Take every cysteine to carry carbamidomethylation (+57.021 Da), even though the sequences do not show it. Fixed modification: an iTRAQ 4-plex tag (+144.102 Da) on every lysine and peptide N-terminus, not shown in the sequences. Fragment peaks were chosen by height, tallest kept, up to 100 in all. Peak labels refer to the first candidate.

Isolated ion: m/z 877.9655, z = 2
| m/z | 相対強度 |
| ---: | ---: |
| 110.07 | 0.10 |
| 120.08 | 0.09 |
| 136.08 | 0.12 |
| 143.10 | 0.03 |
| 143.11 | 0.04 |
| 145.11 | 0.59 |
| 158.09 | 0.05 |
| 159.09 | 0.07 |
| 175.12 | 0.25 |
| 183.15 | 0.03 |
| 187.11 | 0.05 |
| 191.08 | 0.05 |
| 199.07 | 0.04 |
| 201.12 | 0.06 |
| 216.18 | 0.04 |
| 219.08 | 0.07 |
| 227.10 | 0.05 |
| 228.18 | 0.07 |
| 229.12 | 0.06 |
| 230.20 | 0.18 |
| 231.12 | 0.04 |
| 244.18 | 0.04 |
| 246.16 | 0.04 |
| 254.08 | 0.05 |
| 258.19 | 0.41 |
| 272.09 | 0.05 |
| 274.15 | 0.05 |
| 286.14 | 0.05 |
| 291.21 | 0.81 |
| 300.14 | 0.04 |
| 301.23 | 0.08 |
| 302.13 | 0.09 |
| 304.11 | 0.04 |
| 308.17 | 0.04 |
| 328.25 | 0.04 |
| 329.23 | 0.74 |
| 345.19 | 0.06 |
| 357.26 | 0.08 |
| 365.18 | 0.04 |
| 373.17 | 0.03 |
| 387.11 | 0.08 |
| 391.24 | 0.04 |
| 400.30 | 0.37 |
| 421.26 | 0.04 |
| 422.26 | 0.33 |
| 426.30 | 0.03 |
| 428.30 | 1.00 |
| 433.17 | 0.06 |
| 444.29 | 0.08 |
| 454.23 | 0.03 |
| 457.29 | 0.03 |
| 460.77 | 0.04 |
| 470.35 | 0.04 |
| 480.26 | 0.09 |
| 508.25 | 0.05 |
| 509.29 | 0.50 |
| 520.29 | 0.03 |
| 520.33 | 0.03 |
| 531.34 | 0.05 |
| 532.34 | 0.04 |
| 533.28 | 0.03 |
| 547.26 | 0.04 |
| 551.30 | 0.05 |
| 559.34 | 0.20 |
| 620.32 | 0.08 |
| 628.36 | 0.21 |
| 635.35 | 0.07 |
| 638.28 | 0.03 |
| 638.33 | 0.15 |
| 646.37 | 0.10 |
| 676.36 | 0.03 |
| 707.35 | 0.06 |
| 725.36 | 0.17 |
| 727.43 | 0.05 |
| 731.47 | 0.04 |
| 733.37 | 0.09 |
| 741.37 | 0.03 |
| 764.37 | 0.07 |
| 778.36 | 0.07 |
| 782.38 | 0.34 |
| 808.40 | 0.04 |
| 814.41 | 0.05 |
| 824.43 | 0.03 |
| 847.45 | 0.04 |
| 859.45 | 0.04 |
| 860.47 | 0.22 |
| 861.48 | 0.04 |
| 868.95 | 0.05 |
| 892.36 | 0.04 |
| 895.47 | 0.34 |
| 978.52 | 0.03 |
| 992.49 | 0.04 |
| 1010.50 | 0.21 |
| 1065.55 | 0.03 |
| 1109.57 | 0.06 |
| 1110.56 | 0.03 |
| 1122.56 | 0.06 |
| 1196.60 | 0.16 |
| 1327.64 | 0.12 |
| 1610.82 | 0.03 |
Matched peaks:
145.11: intact tag
187.11: internal SV
191.08: internal MS-CO
201.12: internal DL-CO
219.08: internal MS
229.12: internal DL
230.20: a1+
231.12: internal VM
258.19: b1+
286.14: internal DLG
291.21: y1+
301.23: a2+
302.13: internal SVD
304.11: internal SES
329.23: b2+
373.17: internal DLGS
400.30: a3+
422.26: y2+
428.30: b3+
433.17: internal MSVD
509.29: y3+
531.34: a4+
559.34: b4+
620.32: y4-H2O+
628.36: b5-H2O+
638.33: y4+
646.37: b5+
707.35: y5-H2O+
725.36: y5+
727.43: b6-H2O+
764.37: y6-H2O+
782.38: y6+
860.47: b7+
868.95: prec-H2O++
895.47: y7+
992.49: y8-H2O+
1010.50: y8+
1109.57: y9+
1196.60: y10+
1327.64: y11+
Possible identities:
1. LAVMSVDLGSESMK (0.99)
Mods: only the fixed ones; Theoretical neutral mass: 1753.9198 Da; Explained intensity: 73%; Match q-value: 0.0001; Protein match: Hypoxia up-regulated protein 1 (Hyou1, Q9JKR6); Protein's organism: Mus musculus; Neutral mass: 1753.916 Da; Residues whose order the peaks leave open: none

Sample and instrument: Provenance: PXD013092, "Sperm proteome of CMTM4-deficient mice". Source organism: Mus musculus. Sample details: material: sperm; itraq mix: Cmtm4 knockout and wild type. Proteins were cut into peptides with trypsin. The spectra were recorded on Q Exactive.